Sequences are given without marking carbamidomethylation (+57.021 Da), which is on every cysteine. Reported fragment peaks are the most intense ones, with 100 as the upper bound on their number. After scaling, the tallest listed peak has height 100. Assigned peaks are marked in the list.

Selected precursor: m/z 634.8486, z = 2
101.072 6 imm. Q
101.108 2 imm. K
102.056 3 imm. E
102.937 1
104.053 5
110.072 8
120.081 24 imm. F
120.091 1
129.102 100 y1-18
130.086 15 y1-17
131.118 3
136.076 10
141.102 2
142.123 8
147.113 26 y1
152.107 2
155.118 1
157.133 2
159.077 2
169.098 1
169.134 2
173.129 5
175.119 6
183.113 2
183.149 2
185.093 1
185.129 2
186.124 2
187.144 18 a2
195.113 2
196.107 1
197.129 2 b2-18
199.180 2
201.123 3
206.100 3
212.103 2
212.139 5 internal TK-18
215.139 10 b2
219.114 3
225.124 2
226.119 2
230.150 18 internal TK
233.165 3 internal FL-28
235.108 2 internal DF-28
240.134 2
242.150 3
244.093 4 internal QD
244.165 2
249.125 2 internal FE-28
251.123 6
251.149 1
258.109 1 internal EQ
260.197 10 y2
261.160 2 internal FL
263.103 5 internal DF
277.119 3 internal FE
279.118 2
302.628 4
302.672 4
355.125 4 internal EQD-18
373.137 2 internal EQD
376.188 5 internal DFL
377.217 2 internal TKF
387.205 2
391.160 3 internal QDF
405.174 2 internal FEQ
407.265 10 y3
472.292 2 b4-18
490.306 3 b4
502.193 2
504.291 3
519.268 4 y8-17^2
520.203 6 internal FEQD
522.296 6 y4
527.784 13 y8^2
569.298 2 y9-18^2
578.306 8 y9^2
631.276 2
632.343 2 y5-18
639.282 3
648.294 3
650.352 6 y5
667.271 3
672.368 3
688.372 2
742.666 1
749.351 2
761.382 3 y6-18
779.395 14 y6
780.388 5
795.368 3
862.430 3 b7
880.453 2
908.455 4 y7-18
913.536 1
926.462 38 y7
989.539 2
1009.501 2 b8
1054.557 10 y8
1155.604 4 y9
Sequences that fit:
1. ITKFEQDFLK (confidence 0.99)
Theoretical neutral mass: 1267.6812 Da
Error: +1.1 ppm
Intensity explained: 73%
Bond coverage: 9 of 9
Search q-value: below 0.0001
Source protein: ATP synthase subunit alpha (EmuJ_000720500, A0A068Y4E4)
Residues: 497-506
Protein's organism: Echinococcus multilocularis
Measured neutral mass: 1267.683 Da
Stretches of unproven order: none

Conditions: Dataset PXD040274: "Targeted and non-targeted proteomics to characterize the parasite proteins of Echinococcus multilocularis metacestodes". Taxon: Echinococcus multilocularis. Recorded for this sample: material: metacestode vesicle tissue; method: nanoLC C18, Q Exactive, data-dependent label-free. Proteolysis was carried out with trypsin. The technique used to fragment the peptides was HCD.